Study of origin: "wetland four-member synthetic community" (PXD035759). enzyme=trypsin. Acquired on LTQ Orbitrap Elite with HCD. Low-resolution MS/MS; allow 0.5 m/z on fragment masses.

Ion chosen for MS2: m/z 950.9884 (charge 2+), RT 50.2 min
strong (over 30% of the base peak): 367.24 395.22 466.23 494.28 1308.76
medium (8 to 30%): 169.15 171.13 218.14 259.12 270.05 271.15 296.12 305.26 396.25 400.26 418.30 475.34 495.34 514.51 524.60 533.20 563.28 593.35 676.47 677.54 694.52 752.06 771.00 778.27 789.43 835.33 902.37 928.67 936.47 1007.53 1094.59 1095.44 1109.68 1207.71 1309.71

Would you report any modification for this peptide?
Yes. The peptide carries the following: cyclisation to pyroglutamate on the N-terminus.

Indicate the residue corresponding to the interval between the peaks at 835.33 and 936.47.
The distance between the peaks is 101.14, which fits the residue mass of threonine (T), 101.05.

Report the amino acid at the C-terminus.
That is lysine (K).

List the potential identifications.
[Gln->pyro-Glu]-QSPVVVTLSATDNMTGVAK 0.99

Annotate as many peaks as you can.
171.13 [a2] | 218.14 [y2] | 296.12 [b3] | 367.24 [a4] | 395.22 [b4] | 396.25 [b4 isotope] | 466.23 [a5] | 475.34 [y5] | 494.28 [b5] | 495.34 [b5 isotope] | 593.35 [b6] | 676.47 [b7-H2O] | 677.54 [b7-H2O isotope] | 694.52 [b7] | 789.43 [b8-H2O] | 835.33 [y8] | 936.47 [y9] | 1007.53 [y10] | 1094.59 [y11] | 1095.44 [y11 isotope] | 1207.71 [y12] | 1308.76 [y13] | 1309.71 [y13 isotope]

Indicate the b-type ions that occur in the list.
b3, b4, b5, b6 and b7.

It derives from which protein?
Fibronectin type III domain protein (Ccel_0648, B8I7A5, Ruminiclostridium cellulolyticum), residues 1296 to 1314.

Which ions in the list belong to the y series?
y2, y5, y8, y9, y10, y11, y12 and y13.

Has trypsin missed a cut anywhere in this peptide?
No missed sites.